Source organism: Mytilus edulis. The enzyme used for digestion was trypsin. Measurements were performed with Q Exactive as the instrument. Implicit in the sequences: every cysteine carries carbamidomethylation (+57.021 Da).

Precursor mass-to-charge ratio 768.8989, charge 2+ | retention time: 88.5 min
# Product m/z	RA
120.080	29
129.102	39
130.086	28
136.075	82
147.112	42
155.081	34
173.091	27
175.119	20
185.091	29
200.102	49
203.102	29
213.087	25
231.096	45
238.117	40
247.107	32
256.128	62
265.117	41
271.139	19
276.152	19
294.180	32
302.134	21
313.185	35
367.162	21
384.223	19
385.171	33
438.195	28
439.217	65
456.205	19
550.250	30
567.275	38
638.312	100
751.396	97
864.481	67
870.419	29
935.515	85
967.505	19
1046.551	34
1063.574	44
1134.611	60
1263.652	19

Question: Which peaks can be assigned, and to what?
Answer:
m/z 147.112: y1 +K
m/z 276.152: y2 +E
m/z 439.217: y3 +Y
m/z 567.275: y4 +Q
m/z 638.312: y5 +A
m/z 751.396: y6 +I
m/z 864.481: y7 +I
m/z 935.515: y8 +A
m/z 1063.574: y9 +Q
m/z 1134.611: y10 +A
m/z 1263.652: y11 +E
m/z 173.091: b2 +AT
m/z 129.102: y1-H2O
m/z 130.086: y1-NH3
m/z 550.250: y4-NH3
m/z 1046.551: y9-NH3
m/z 155.081: b2-H2O
m/z 256.128: b3-H2O
m/z 385.171: b4-H2O
m/z 456.205: b5-H2O
m/z 185.091: internal-TT-H2O
m/z 200.102: internal-AQ
m/z 203.102: internal-TT
m/z 213.087: internal-TE-H2O
m/z 231.096: internal-TE
m/z 271.139: internal-AQA
m/z 302.134: internal-TEA
m/z 313.185: internal-QAI
m/z 384.223: internal-AQAI
m/z 136.075: Imm-Y

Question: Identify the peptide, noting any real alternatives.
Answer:
  ATTEAQAIIAQYEK (99%)

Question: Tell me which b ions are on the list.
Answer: b2.

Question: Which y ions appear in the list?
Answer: y1, y2, y3, y4, y5, y6, y7, y8, y9, y10 and y11.

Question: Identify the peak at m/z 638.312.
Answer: It is y5 at m/z 638.312: the last 5 residues (AQYEK), charge 1+.

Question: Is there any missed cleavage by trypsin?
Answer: No missed cleavages.